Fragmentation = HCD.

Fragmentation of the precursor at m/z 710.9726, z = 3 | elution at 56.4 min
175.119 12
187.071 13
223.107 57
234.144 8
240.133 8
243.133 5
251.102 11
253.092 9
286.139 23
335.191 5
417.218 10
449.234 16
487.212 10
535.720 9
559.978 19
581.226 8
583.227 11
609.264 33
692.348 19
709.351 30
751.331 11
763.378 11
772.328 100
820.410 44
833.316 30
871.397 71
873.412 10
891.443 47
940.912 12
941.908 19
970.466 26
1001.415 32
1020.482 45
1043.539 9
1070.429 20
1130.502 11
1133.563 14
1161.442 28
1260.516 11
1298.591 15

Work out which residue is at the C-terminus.
Lysine (K)

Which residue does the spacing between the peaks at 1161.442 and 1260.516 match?
gap=99.074; residue=valine (V); residue mass=99.068

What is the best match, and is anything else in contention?
SYC[+57.0215]GIHDPAC[+57.0215]VVYC[+57.0215]NTSK (0.99)

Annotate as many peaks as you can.
772.328 is y6 | 871.397 is y7 | 223.107 is a2 | 609.264 is y5 | 1001.415 is b9 | 833.316 is b7 | 1161.442 is b10 | 970.466 is y8 | 449.234 is y4 | 1298.591 is y11 | 940.912 is y16²⁺ | 1260.516 is b11 | 251.102 is b2 | 1130.502 is y9 | 253.092 is internal HD | 234.144 is y2 | 581.226 is b10²⁺ | 335.191 is y3

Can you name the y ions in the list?
y2, y3, y4, y5, y6, y7, y8, y9, y11 and y16.